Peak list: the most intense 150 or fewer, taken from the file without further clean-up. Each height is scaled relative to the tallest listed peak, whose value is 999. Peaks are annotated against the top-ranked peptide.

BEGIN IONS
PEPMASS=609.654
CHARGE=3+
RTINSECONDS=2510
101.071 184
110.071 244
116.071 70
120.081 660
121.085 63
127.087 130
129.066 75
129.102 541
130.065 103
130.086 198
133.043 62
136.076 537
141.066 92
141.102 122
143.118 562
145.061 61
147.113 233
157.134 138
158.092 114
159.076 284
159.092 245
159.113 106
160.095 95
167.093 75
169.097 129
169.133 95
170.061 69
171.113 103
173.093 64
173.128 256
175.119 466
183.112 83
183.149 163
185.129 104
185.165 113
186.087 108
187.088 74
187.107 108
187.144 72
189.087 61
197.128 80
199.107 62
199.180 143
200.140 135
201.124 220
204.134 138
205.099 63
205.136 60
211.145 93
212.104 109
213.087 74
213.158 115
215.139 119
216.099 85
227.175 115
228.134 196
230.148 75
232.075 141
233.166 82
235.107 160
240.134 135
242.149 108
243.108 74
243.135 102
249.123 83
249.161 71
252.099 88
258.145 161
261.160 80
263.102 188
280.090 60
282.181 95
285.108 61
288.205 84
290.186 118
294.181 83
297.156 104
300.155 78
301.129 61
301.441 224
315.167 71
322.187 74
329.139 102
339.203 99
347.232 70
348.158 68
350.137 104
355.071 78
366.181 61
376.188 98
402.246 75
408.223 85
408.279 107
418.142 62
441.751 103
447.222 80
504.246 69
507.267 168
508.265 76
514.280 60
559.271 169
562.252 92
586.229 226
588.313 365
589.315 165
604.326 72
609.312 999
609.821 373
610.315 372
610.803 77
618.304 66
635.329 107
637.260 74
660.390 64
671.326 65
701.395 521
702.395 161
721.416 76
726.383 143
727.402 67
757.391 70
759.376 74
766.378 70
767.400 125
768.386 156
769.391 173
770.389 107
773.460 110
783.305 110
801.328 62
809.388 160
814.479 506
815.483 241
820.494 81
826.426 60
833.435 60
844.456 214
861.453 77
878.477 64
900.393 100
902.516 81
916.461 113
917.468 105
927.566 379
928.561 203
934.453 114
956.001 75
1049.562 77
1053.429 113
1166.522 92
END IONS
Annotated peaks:
y1 +R 175.119
y2 +L 288.205
y3 +N 402.246
y4 +E[Carbamidomethyl] 588.313
y5 +L 701.395
y6 +L 814.479
y7 +I 927.566
b2 +AC[Carbamidomethyl] 232.075
b4 +AD 418.142
b6 +PA 586.229
b9 +AGS 801.328
b10 +V 900.393
y1-NH3 158.092
b9-H2O 783.305
immonium C(cam) 133.043
y4 isotope 589.315
y5 isotope 702.395
y6 isotope 815.483
Peptide: AC[Carbamidomethyl]ADPAAGSVILLE[Carbamidomethyl]NLR
Match confidence: 0.90
Molecular formula: C77H131N23O26S; Theoretical neutral mass: 1825.9356 Da; Bond coverage: 11 of 16; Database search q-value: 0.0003

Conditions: The sample derives from Equus caballus. Protease used: trypsin. Measured on Q Exactive HF (HCD).